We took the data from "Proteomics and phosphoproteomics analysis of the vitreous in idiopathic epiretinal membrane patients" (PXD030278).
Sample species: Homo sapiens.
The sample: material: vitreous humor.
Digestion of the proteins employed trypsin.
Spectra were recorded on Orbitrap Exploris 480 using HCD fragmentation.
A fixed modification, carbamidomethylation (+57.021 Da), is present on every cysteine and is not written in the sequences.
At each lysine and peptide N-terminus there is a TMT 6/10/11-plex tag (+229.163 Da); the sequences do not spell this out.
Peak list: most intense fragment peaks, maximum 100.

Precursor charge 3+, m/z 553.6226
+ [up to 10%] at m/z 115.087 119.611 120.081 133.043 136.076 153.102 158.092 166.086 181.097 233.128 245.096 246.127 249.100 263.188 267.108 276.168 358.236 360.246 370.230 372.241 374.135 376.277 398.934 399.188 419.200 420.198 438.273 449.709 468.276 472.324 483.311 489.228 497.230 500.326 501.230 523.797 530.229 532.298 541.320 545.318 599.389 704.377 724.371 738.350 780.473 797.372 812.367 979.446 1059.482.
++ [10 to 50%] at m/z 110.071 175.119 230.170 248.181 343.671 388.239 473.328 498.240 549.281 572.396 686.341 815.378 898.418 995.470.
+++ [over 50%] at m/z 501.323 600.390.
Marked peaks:
* 175.119 = y1
* 276.168 = y2
* 549.281 = y4
* 686.341 = y5
* 343.671 = y5++
* 815.378 = y6
* 1059.482 = y8
* 388.239 = b2
* 501.323 = b3
* 600.390 = b4
* 158.092 = y1-NH3
* 797.372 = y6-H2O
* 399.188 = y6-H2O++
* 898.418 = y7-CH4SO
* 995.470 = y8-CH4SO
* 370.230 = b2-H2O
* 483.311 = b3-H2O
* 360.246 = a2
* 473.328 = a3
* 572.396 = a4
* 245.096 = internal-PM[Oxidation]
* 249.100 = internal-EH-H2O
* 267.108 = internal-EH
* 374.135 = internal-PM[Oxidation]E
* 110.071 = immonium H
* 133.043 = immonium C(cam)
* 230.170 = cleaved tag
Likeliest peptide: ASLVPM[Oxidation]EHCITR
How sure: 0.99
Other candidates: none in contention
Modifications: oxidation on M6
Elemental formula: C67[13C]4H120N19[15N]O21S2
Calculated monoisotopic mass: 1657.8483 Da
Error: -1.4 ppm
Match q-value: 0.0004
Protein's organism: Homo sapiens
Measured neutral mass: 1657.846 Da
Order taken from the database: A1-S2, P5-M6, C9-I10